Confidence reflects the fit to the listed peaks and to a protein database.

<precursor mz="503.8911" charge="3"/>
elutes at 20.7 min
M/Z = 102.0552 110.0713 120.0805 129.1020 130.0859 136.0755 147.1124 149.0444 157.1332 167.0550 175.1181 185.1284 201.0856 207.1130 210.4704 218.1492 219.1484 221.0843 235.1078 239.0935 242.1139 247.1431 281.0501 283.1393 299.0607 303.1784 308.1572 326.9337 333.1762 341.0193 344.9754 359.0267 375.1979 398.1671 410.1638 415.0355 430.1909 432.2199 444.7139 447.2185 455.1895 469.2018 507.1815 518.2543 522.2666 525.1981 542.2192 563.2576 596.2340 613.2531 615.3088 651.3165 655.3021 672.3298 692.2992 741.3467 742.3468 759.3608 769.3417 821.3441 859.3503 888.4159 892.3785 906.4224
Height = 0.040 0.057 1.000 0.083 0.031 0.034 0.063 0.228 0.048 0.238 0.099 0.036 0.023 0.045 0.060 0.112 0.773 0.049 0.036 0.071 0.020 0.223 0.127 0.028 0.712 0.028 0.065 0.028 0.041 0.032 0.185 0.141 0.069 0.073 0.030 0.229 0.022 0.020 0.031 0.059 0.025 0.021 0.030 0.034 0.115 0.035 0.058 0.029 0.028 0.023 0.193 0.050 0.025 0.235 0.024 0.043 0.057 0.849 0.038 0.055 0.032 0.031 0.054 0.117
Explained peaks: immonium E at 102.0552 | immonium H at 110.0713 | immonium F at 120.0805 | immonium Y at 136.0755 | y1 at 175.1181 | y3 at 375.1979 | b7^2 at 430.1909 | y4 at 522.2666 | y5 at 651.3165 | b7 at 859.3503
Proposed peptide: KHYDEDAEFAER
Confidence: 90%
Precursor mass error: -1.1 ppm | Explained intensity: 20% | Cleavages seen: 4 of 11 | Observed mass: 1508.651 Da | Order taken from the database: K1-A7, A10-E11

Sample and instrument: Cleaved with trypsin. The instrument was Q Exactive HF.